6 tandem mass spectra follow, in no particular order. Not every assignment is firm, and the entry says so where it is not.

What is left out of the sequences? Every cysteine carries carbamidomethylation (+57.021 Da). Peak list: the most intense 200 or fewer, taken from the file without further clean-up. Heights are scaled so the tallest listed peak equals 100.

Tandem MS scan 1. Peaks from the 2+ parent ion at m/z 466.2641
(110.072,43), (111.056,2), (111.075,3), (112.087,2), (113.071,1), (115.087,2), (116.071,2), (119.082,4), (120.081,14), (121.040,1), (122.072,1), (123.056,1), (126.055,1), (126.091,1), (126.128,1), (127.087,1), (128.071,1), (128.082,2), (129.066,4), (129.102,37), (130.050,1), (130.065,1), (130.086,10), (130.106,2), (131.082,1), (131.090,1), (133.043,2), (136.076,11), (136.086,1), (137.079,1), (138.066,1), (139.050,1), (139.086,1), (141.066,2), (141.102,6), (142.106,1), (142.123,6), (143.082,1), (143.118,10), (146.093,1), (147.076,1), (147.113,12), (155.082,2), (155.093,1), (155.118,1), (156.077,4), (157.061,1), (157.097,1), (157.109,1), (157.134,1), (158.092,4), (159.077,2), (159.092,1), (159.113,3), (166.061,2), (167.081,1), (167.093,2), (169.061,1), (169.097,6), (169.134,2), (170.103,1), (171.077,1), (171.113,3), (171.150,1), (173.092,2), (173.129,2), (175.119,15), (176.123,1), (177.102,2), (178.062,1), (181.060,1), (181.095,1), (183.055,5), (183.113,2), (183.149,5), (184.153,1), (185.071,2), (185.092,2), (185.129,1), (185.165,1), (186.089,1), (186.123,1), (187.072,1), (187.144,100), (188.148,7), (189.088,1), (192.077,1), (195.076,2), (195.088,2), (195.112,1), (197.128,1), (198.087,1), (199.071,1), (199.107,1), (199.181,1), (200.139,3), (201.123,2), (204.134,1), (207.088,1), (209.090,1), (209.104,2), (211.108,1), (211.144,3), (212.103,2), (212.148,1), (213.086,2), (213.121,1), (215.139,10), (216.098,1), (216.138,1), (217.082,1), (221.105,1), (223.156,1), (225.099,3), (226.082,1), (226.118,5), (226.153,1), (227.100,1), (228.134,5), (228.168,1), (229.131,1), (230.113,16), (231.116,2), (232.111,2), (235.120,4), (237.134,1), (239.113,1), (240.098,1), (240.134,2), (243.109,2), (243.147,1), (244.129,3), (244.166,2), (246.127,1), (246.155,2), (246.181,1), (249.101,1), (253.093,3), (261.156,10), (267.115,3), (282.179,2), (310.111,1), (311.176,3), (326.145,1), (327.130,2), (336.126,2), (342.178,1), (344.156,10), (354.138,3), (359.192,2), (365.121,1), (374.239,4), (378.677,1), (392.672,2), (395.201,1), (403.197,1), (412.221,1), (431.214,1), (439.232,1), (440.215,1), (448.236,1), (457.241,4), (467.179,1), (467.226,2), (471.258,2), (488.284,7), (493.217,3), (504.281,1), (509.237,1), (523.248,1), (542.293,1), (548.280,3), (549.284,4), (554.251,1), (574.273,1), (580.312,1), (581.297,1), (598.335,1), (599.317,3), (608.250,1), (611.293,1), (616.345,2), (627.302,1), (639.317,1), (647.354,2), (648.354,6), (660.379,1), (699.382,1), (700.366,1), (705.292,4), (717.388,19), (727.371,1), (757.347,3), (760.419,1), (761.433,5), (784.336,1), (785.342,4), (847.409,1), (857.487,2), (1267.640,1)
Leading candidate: TITQNLNK, probability 95%
Ion assignments: 147.11 y1, 261.16 y2, 374.24 y3, 488.28 y4, 616.35 y5, 717.39 y6, 215.14 b2, 129.10 y1-H2O, 130.09 y1-NH3, 243.15 y2-H2O, 244.13 y2-NH3, 471.26 y4-NH3, 599.32 y5-NH3, 699.38 y6-H2O, 700.37 y6-NH3, 197.13 b2-H2O, 187.14 a2, 326.15 int(TQN-H2O), 342.18 int(NLN), 344.16 int(TQN), 457.24 int(ITQN), 131.09 y1-NH3 isotope, 188.15 a2 isotope

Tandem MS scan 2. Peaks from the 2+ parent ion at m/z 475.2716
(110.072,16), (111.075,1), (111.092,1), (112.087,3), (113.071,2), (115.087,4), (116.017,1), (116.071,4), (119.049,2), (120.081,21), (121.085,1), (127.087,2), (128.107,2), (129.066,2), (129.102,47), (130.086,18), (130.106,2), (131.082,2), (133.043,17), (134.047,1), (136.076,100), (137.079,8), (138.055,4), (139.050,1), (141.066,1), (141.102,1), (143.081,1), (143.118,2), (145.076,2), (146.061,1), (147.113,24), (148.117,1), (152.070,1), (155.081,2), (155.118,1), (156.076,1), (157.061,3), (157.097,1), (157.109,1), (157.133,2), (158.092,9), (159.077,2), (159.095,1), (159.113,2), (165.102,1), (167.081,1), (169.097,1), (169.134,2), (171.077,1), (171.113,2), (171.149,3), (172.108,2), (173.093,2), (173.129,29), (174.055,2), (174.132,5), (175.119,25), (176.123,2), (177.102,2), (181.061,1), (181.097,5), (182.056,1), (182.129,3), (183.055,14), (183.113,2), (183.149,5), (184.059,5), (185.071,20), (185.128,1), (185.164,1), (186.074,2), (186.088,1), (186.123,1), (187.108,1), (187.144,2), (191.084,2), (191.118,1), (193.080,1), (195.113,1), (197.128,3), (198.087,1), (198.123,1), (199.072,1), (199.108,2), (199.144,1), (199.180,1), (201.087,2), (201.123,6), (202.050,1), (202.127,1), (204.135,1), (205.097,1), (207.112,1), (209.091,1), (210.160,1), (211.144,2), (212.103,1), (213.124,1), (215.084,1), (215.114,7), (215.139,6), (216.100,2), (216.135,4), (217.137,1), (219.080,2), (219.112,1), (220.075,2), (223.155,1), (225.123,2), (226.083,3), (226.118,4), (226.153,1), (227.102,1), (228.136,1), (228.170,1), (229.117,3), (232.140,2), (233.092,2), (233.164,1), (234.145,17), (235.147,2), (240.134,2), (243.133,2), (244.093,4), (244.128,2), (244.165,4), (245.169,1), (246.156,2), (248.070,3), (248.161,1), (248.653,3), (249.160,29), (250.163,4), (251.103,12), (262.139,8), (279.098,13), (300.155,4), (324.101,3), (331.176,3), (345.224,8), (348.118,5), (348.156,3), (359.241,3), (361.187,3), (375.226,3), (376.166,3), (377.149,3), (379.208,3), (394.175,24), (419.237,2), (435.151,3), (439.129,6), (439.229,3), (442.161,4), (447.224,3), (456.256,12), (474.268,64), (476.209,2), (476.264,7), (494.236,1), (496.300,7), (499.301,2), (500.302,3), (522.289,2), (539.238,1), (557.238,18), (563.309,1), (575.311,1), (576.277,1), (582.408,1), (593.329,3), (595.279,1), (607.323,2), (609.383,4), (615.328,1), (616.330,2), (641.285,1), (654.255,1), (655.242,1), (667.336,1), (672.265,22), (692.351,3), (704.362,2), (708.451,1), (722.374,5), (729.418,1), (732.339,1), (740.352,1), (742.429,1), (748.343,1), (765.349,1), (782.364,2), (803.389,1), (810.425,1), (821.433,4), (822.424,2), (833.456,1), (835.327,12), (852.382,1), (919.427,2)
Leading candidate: KVEAFLDK, probability 90%
Ion assignments: 147.11 y1, 262.14 y2, 375.23 y3, 522.29 y4, 593.33 y5, 722.37 y6, 821.43 y7, 228.17 b2, 575.31 b5, 129.10 y1-H2O, 130.09 y1-NH3, 244.13 y2-H2O, 704.36 y6-H2O, 210.16 b2-H2O, 211.14 b2-NH3, 120.08 imm. F, 121.09 imm. F isotope, 130.11 y1-H2O isotope, 148.12 y1 isotope

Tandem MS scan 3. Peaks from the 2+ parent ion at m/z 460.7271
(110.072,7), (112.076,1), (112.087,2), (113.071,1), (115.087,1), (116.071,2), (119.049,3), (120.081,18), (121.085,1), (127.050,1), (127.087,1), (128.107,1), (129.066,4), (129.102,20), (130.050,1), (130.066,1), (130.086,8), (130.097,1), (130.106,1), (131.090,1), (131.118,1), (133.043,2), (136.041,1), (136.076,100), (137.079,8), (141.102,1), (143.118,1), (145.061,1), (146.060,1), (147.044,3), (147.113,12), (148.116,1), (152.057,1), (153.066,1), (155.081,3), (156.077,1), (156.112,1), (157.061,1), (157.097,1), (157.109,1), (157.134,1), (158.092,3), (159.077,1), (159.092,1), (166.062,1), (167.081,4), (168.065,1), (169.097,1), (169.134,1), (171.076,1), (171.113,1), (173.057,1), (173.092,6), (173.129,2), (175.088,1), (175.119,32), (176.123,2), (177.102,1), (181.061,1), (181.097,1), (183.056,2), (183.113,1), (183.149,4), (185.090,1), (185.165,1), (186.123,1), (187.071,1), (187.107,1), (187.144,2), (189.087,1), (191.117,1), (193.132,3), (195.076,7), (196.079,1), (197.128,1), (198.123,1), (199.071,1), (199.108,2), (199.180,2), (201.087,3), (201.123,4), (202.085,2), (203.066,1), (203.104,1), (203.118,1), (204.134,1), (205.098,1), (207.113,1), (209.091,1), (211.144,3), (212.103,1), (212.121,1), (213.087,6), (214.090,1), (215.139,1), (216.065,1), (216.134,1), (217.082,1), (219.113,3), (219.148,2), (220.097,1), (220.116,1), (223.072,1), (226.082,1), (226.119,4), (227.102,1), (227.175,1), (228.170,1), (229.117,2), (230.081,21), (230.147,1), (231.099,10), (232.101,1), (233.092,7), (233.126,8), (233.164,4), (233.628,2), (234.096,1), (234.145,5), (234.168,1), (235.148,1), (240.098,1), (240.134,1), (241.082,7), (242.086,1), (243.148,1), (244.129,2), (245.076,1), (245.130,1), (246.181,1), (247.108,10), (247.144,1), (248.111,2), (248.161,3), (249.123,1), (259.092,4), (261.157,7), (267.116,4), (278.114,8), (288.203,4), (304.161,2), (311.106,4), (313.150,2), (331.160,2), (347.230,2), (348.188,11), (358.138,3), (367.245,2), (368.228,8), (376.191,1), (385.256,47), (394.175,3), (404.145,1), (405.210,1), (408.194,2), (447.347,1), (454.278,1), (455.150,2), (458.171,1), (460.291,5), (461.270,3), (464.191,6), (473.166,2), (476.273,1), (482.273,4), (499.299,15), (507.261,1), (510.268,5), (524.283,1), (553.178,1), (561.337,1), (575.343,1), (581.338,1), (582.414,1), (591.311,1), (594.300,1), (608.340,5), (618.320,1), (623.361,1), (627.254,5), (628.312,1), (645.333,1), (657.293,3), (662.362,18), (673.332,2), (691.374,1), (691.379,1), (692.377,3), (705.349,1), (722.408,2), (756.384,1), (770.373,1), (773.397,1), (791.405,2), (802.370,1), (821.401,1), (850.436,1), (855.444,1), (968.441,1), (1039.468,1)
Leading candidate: EEYNPLR, probability 98%
Ion assignments: 175.12 y1, 288.20 y2, 385.26 y3, 499.30 y4, 662.36 y5, 791.41 y6, 259.09 b2, 157.11 y1-H2O, 158.09 y1-NH3, 367.25 y3-H2O, 368.23 y3-NH3, 482.27 y4-NH3, 645.33 y5-NH3, 773.40 y6-H2O, 241.08 b2-H2O, 404.15 b3-H2O, 231.10 a2, 183.15 int(PL-CO), 211.14 int(PL), 212.10 int(NP), 278.11 int(YN), 112.09 imm. R-NH3, 136.08 imm. Y, 137.08 imm. Y isotope, 176.12 y1 isotope, 232.10 a2 isotope, 242.09 b2-H2O isotope

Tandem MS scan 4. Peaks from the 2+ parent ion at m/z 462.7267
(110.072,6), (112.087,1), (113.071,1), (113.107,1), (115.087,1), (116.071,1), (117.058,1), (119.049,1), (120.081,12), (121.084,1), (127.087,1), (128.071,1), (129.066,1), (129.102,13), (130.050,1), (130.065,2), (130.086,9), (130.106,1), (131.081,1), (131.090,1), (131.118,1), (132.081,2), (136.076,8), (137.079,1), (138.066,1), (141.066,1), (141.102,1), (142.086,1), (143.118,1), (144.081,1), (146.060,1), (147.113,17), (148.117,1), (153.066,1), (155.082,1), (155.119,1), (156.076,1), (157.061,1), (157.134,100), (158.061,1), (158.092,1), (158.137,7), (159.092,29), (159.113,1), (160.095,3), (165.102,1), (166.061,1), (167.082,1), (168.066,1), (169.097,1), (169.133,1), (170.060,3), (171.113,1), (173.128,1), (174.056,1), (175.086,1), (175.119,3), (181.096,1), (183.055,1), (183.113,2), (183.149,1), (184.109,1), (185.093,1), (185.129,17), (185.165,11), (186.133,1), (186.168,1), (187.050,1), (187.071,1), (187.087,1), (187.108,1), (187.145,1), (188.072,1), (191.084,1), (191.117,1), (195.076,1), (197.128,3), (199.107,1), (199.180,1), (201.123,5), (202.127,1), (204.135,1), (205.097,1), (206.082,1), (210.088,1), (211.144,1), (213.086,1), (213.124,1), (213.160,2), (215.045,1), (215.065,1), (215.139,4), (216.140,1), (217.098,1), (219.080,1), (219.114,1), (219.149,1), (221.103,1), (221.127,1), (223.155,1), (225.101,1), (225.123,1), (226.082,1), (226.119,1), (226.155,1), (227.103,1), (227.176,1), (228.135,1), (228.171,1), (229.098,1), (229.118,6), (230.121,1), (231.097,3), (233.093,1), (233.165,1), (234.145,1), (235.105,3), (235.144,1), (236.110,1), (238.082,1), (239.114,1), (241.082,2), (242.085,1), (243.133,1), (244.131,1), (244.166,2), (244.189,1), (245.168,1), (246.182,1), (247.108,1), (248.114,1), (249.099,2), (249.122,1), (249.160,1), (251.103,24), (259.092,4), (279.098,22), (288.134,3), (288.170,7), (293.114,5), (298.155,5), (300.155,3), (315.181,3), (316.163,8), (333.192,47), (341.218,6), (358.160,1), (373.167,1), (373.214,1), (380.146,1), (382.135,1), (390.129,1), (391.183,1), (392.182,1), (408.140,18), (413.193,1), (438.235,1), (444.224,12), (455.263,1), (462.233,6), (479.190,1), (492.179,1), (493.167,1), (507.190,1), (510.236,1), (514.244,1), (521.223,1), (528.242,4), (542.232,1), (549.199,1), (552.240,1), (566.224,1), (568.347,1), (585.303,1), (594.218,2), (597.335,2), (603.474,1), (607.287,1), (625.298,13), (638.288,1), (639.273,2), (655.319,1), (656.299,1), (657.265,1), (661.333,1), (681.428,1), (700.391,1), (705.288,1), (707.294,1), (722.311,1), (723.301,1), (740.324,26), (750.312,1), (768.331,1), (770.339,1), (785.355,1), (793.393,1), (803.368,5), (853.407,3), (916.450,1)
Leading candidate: ALDYEWK, probability 80%
Ion assignments: 147.11 y1, 333.19 y2, 625.30 y4, 740.32 y5, 853.41 y6, 185.13 b2, 300.16 b3, 129.10 y1-H2O, 130.09 y1-NH3, 315.18 y2-H2O, 316.16 y2-NH3, 444.22 y3-H2O, 607.29 y4-H2O, 722.31 y5-H2O, 723.30 y5-NH3, 157.13 a2, 201.12 int(LD-CO), 229.12 int(LD), 251.10 int(DY-CO), 279.10 int(DY), 293.11 int(YE), 390.13 int(DYE-H2O), 392.18 int(LDY), 408.14 int(DYE), 479.19 int(YEW), 521.22 int(LDYE), 594.22 int(DYEW), 136.08 imm. Y, 159.09 imm. W, 131.09 y1-NH3 isotope, 137.08 imm. Y isotope, 148.12 y1 isotope, 158.14 a2 isotope, 160.10 imm. W isotope, 186.13 b2 isotope, 202.13 int(LD-CO) isotope, 230.12 int(LD) isotope

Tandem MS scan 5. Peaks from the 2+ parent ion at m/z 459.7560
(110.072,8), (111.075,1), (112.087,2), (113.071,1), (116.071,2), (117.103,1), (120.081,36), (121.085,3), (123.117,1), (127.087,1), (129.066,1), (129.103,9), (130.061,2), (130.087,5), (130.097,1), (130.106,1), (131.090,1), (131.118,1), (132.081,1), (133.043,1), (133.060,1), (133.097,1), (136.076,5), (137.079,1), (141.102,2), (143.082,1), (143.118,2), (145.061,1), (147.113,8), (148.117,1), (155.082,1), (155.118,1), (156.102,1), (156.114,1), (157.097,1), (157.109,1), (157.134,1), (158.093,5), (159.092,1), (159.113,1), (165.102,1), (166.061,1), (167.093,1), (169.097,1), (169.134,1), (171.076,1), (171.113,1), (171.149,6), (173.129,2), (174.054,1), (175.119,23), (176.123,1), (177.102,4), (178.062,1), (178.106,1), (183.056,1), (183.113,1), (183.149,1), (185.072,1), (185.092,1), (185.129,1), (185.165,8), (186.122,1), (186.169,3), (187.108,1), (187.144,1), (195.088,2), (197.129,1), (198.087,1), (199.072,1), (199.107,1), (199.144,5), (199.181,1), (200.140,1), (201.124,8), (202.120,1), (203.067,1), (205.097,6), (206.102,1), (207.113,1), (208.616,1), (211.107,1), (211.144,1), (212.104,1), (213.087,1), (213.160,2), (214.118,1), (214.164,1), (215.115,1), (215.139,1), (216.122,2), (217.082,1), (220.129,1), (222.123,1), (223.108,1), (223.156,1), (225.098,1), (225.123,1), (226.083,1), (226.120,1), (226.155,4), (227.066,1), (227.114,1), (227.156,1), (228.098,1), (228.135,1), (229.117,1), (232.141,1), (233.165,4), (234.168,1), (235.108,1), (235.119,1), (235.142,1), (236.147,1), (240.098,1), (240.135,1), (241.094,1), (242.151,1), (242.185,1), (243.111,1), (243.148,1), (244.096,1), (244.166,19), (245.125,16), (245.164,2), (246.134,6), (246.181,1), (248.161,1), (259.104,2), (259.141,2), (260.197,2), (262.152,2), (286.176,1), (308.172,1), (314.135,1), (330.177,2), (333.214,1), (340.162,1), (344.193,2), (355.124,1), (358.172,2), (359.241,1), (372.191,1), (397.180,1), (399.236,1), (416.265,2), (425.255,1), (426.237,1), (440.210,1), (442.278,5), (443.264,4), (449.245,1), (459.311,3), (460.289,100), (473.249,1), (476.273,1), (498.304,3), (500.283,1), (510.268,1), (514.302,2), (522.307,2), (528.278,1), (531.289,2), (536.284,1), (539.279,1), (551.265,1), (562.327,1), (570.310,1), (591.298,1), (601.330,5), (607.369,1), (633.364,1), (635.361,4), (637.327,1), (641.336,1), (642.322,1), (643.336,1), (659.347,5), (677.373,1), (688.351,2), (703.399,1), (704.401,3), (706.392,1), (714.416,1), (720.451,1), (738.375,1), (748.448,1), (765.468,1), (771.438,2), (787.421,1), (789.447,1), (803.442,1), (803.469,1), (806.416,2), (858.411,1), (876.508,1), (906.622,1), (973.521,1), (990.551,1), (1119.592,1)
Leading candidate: FGLSGGGVPK, probability 90%
Ion assignments: 147.11 y1, 244.17 y2, 514.30 y6, 601.33 y7, 714.42 y8, 771.44 y9, 205.10 b2, 129.10 y1-H2O, 130.09 y1-NH3, 226.16 y2-H2O, 177.10 a2, 214.12 int(GGV), 259.10 int(SGGG), 120.08 imm. F, 121.09 imm. F isotope, 131.09 y1-NH3 isotope, 148.12 y1 isotope, 178.11 a2 isotope, 206.10 b2 isotope, 227.16 y2-H2O isotope

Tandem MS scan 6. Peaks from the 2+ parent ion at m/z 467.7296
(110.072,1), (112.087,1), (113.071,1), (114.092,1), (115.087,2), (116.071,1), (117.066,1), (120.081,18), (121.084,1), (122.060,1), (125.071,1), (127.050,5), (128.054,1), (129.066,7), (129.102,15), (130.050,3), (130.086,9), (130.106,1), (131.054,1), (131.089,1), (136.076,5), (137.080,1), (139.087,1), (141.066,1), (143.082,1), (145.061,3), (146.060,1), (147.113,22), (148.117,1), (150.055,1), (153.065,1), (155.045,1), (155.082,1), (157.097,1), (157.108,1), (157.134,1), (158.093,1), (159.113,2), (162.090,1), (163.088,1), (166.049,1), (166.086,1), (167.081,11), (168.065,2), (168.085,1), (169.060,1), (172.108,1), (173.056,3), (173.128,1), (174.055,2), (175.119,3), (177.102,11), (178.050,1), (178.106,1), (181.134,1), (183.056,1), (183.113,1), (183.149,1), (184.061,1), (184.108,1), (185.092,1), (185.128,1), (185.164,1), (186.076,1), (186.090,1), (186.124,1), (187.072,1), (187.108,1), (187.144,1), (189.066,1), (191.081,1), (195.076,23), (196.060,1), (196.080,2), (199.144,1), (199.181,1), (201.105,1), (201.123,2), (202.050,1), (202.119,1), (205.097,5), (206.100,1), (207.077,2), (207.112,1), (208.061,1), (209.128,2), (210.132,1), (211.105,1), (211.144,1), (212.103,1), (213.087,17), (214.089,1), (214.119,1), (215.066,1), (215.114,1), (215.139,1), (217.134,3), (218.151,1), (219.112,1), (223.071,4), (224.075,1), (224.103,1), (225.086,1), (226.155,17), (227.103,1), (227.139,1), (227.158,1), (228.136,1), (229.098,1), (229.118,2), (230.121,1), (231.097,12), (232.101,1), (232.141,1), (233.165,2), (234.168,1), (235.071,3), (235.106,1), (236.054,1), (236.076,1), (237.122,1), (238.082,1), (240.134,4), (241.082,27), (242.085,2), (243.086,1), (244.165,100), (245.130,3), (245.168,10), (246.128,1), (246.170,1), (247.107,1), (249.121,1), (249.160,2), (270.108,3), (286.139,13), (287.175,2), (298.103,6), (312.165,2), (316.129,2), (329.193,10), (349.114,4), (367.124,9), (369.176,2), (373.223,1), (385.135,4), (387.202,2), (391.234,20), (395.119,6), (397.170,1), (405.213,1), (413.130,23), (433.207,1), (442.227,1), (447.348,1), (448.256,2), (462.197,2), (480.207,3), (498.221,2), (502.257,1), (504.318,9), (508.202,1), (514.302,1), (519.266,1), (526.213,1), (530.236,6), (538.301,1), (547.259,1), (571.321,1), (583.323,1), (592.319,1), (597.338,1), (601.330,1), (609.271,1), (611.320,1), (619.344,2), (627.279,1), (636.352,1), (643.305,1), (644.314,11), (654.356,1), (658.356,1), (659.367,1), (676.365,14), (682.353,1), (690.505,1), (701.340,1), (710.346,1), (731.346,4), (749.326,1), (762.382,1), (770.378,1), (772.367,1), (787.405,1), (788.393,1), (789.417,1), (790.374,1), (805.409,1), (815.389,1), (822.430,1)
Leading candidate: EEGDLFPK, probability 99%
Ion assignments: 147.11 y1, 244.17 y2, 391.23 y3, 504.32 y4, 619.34 y5, 676.37 y6, 805.41 y7, 129.10 y1-H2O, 130.09 y1-NH3, 226.16 y2-H2O, 227.14 y2-NH3, 373.22 y3-H2O, 601.33 y5-H2O, 658.36 y6-H2O, 787.41 y7-H2O, 241.08 b2-H2O, 298.10 b3-H2O, 413.13 b4-H2O, 526.21 b5-H2O, 231.10 a2, 145.06 int(GD-CO), 169.06 int(EG-H2O), 173.06 int(GD), 187.07 int(EG), 201.12 int(DL-CO), 217.13 int(FP-CO), 229.12 int(DL), 245.13 int(FP), 286.14 int(GDL), 433.21 int(GDLF), 120.08 imm. F, 121.08 imm. F isotope, 130.11 y1-H2O isotope, 131.09 y1-NH3 isotope, 148.12 y1 isotope, 227.16 y2-H2O isotope, 230.12 int(DL) isotope, 232.10 a2 isotope, 242.09 b2-H2O isotope, 243.09 b2-H2O 2nd isotope, 245.17 y2 isotope, 246.17 y2 2nd isotope

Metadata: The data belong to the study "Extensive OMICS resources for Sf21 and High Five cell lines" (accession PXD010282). Organisms in this study: Spodoptera frugiperda and Trichoplusia ni. Recorded for this sample: strain: Sf21; material: cells; extract: tryptic peptides, high pH reversed-phase prefractionated; method: MaxQuant Andromeda peak list, HCD FTMS. The digesting enzyme was trypsin. Peaks come from MaxQuant's processed lists, in which most multiply charged fragments are given as 1+.